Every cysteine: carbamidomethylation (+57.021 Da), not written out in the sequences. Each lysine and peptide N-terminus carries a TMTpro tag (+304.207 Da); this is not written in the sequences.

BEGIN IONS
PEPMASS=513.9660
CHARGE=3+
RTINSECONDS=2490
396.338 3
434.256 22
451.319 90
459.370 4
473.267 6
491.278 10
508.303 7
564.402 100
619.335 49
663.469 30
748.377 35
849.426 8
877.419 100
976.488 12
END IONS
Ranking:
1) EGQEEVLK - 99%
Monoisotopic mass: 1538.8801 Da | Precursor mass error: -2.6 ppm | From protein: SWI/SNF complex subunit SMARCC2 (SMARCC2, Q8TAQ2) | Taxon: Homo sapiens | Observed mass: 1538.876 Da
Peak labels:
b(1)+	434.256
y(1)+	451.319
b(2)-H2O+	473.267
b(2)+	491.278
y(2)+	564.402
b(3)+	619.335
y(3)+	663.469
b(4)+	748.377
a(5)+	849.426
b(5)+	877.419
b(6)+	976.488

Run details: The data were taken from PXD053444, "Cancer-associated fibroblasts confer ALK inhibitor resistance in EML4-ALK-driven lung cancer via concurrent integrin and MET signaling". Sampled organism(s): Homo sapiens. Conditions of this sample: run type: fraction series; extract: whole proteome (no phospho-enrichment); tmt channels: vehicle (DMSO) or ALK inhibitor (AL1), monoculture or coculture with fibroblasts, 4 replicates each; fraction: 06. The enzyme used for digestion was trypsin. What were the spectra measured on? Q Exactive.